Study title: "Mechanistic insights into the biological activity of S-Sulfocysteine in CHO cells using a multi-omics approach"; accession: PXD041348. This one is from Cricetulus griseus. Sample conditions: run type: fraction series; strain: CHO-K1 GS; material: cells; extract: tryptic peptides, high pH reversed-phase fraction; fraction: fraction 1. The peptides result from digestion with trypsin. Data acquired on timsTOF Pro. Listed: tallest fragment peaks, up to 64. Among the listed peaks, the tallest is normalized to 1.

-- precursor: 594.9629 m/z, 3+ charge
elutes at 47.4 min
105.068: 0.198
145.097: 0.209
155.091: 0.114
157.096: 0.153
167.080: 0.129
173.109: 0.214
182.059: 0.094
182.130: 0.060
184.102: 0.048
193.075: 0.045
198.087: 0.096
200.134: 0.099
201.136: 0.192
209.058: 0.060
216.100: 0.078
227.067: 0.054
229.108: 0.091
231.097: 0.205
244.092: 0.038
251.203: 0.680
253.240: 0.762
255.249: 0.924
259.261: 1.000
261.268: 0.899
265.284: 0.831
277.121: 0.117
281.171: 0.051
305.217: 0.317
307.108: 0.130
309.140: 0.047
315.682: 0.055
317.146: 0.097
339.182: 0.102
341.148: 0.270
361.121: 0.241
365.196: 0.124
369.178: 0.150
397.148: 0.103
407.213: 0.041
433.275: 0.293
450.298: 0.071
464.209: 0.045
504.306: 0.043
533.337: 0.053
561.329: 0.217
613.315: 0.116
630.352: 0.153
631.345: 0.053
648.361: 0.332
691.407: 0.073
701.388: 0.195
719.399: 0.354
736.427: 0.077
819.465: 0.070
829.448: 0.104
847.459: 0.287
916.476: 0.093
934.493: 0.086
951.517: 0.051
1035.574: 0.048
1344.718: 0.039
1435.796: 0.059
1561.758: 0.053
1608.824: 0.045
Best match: (+304.21)-QQSAQSQVSTTAEN 90%
Molecular formula: C65[13C]7H120N20[15N]2O30 | Mass error: -2.7 ppm | Explained intensity: 20% | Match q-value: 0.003 | Stretches of unproven order: Q7-N14
Fragment matches:
mz,ion
244.092,y2-H2O
433.275,b1
533.337,a2
561.329,b2
630.352,b3-H2O
631.345,b3-NH3
648.361,b3
691.407,a4
701.388,b4-H2O
719.399,b4
819.465,a5
829.448,b5-H2O
847.459,b5
916.476,b6-H2O
934.493,b6